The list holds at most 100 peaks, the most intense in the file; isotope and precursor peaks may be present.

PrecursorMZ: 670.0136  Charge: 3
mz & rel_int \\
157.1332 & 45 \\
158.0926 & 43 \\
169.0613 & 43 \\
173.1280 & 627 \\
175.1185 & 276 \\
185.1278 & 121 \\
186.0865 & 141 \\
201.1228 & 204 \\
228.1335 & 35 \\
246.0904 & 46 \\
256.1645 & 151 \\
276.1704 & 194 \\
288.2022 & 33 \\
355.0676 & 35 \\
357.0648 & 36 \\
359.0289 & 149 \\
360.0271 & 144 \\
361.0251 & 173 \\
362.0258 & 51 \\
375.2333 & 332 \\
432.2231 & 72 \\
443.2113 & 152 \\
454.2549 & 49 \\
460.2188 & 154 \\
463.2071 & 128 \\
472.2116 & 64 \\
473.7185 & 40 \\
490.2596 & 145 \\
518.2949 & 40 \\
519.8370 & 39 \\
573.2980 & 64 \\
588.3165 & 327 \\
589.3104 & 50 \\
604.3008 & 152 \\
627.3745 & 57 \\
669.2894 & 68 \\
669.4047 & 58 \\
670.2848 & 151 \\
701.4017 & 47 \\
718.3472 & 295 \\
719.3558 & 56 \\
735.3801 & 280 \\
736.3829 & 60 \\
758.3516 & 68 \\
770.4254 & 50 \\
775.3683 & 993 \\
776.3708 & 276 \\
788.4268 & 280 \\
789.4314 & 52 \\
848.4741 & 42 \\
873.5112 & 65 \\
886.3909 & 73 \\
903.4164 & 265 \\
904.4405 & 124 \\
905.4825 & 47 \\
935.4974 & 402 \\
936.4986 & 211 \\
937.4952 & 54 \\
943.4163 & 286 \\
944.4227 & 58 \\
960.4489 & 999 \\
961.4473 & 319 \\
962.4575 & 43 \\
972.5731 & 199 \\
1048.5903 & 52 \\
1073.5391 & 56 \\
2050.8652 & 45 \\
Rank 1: SIFKPASGFLGQGNNDSIR (very strong, 99%)
Mods: none
Chemical formula: C88H138N26O28
Calculated monoisotopic mass: 2007.0174 Da
Precursor mass error: +0.8 ppm
Intensity explained: 71%
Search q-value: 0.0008
Protein match: Protein PSP2 (PSP2, P50109)
Protein positions: 516-534
Residues whose order the peaks leave open: S1-I2, F3-G8
Peak labels: 175.1185 is y1+, 288.2022 is y2+, 375.2333 is y3+, 490.2596 is y4+, 604.3008 is y5+, 718.3472 is y6+, 775.3683 is y7+, 903.4164 is y8+, 960.4489 is y9+, 1073.5391 is y10+, 201.1228 is b2+, 788.4268 is b8+, 935.4974 is b9+, 1048.5903 is b10+, 158.0926 is y1-NH3+, 886.3909 is y8-NH3+, 443.2113 is y8-H2O++, 943.4163 is y9-NH3+, 472.2116 is y9-NH3++, 770.4254 is b8-H2O+, 173.1280 is a2+, 186.0865 is int. GQ, 276.1704 is int. FK, 460.2188 is int. PASGF, 573.2980 is int. PASGFL, 719.3558 is y6+ isotope, 776.3708 is y7+ isotope, 789.4314 is b8+ isotope, 936.4986 is b9+ isotope, 937.4952 is b9+ 2nd isotope, 944.4227 is y9-NH3+ isotope, 961.4473 is y9+ isotope, 962.4575 is y9+ 2nd isotope

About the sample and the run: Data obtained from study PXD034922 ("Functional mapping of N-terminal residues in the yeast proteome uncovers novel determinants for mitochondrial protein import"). The material is from Saccharomyces cerevisiae. Sample conditions: strain: BY4741; material: cells; genotype: ARD1-protein A tagged; treatment: bait Ard1p (NatA); extract: IgG affinity purification of translating ribosomes (sel-TRAP). The digest was prepared with trypsin. Spectra from Q Exactive, fragmentation method HCD.